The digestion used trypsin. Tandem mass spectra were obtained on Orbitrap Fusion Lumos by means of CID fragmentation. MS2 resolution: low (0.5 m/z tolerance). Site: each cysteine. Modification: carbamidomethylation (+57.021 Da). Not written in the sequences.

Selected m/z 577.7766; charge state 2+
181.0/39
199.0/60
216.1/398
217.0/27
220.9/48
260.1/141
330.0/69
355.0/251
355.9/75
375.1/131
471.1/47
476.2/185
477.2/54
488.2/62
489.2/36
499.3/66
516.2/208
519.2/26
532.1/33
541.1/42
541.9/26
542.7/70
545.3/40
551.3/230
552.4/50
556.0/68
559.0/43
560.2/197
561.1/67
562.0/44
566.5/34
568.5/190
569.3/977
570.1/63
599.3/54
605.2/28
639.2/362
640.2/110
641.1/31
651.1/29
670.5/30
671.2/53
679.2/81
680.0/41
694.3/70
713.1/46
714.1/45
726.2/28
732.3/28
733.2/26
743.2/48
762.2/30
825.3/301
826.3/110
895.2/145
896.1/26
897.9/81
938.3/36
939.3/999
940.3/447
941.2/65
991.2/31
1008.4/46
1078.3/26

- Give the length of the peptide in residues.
  Its length is 9 residues.

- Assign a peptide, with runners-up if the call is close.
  {"SQNWYTDLK": 0.99}

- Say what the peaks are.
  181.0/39 ?
199.0/60 b2-NH3+
216.1/398 b2+
217.0/27 ?
220.9/48 ?
260.1/141 y2+
330.0/69 b3+
355.0/251 ?
355.9/75 ?
375.1/131 y3+
471.1/47 ?
476.2/185 y4+
477.2/54 y4+ isotope
488.2/62 ?
489.2/36 ?
499.3/66 ?
516.2/208 b4+
519.2/26 ?
532.1/33 ?
541.1/42 ?
541.9/26 ?
542.7/70 ?
545.3/40 ?
551.3/230 ?
552.4/50 ?
556.0/68 ?
559.0/43 ?
560.2/197 ?
561.1/67 ?
562.0/44 ?
566.5/34 ?
568.5/190 parent-H2O++
569.3/977 ?
570.1/63 ?
599.3/54 ?
605.2/28 ?
639.2/362 y5+
640.2/110 y5+ isotope
641.1/31 ?
651.1/29 a5+
670.5/30 ?
671.2/53 ?
679.2/81 b5+
680.0/41 b5+ isotope
694.3/70 ?
713.1/46 ?
714.1/45 ?
726.2/28 ?
732.3/28 ?
733.2/26 ?
743.2/48 ?
762.2/30 b6-H2O+
825.3/301 y6+
826.3/110 y6+ isotope
895.2/145 b7+
896.1/26 b7+ isotope
897.9/81 ?
938.3/36 ?
939.3/999 y7+
940.3/447 y7+ isotope
941.2/65 ?
991.2/31 b8-NH3+
1008.4/46 b8+
1078.3/26 ?

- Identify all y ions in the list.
  y2, y3, y4, y5, y6 and y7.

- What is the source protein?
  Uncharacterized protein (PIBRA_LOCUS6294, A0A9P0TBR5, Pieris brassicae), residues 896 to 904 (other genes whose proteins hold it: 1).

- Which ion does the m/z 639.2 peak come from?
  m/z 639.2 is due to y5+, that is, the last 5 residues (YTDLK), charge 1+.

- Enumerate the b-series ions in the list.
  b2, b3, b4, b5, b7 and b8.